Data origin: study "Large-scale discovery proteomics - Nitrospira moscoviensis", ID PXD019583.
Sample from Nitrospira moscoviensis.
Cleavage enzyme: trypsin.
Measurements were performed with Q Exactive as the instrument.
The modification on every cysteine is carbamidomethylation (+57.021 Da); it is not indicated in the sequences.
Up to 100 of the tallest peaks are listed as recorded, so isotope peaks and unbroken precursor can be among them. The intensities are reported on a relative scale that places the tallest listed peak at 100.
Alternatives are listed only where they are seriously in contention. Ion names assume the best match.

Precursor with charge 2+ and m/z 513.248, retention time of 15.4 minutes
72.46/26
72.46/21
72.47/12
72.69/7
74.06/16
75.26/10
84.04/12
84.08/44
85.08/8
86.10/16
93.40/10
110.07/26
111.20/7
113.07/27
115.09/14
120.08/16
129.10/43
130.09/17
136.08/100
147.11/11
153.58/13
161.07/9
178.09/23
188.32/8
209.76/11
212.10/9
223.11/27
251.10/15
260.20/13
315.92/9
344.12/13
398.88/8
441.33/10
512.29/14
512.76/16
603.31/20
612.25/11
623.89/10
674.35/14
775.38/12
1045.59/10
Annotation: 147.11 y1 | 260.20 y2 | 603.31 y6 | 674.35 y7 | 775.38 y8 | 251.10 b2 | 129.10 y1-H2O | 130.09 y1-NH3 | 223.11 a2 | 344.12 int(GGND) | 74.06 immonium T | 84.08 immonium K-NH3 | 86.10 immonium L/I | 136.08 immonium Y | 85.08 immonium K-NH3+i
Putative peptide: YSTAGGNDLK
Conf.: high
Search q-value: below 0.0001; Species: Nitrospira moscoviensis; Neutral mass: 1024.481 Da